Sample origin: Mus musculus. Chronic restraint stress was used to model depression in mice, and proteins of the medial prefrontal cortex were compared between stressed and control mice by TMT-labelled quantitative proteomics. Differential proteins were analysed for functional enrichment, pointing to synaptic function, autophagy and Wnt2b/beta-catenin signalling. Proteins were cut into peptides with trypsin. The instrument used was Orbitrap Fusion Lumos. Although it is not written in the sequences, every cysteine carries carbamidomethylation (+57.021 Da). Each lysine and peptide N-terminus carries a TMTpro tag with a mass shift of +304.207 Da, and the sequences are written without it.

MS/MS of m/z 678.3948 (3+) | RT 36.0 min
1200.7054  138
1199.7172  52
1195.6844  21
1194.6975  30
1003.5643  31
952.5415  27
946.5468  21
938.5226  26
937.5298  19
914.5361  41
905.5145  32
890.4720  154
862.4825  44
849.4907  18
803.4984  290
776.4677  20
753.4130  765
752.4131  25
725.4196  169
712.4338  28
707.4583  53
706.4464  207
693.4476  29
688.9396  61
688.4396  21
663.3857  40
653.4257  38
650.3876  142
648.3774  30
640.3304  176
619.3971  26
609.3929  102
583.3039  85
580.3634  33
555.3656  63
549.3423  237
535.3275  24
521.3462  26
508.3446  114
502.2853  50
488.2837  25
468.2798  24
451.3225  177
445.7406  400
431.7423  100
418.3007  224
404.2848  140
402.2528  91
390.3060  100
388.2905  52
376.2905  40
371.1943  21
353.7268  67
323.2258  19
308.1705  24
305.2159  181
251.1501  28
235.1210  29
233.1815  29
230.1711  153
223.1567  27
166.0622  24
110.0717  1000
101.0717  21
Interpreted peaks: immonium Q 101.0717; immonium H 110.0717; internal LH-CO 223.1567; internal LH 251.1501; whole tag 305.2159; y4 2+ 353.7268; y5 2+ 402.2528; b5 2+ 445.7406; y1 451.3225; b1 468.2798; b6 2+ 502.2853; y2 508.3446; b2 583.3039; y3 609.3929; b3 640.3304; y4-H2O 688.4396; y4 706.4464; a4 725.4196; b4 753.4130; y5 803.4984; a5 862.4825; b5 890.4720; y6-NH3 914.5361; b6 1003.5643
Best hit: YDGLHIVQPPTGK
Estimated probability: 0.99
Modified residues: only the fixed ones | Calculated monoisotopic mass: 2032.1603 Da | Precursor mass error: +1.1 ppm | Intensity explained: 66% | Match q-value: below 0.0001 | Protein: UBX domain-containing protein 2B (Ubxn2b, Q0KL01) | Location: 71-83 | Protein's organism: Mus musculus | Residues whose order the peaks leave open: V7-Q8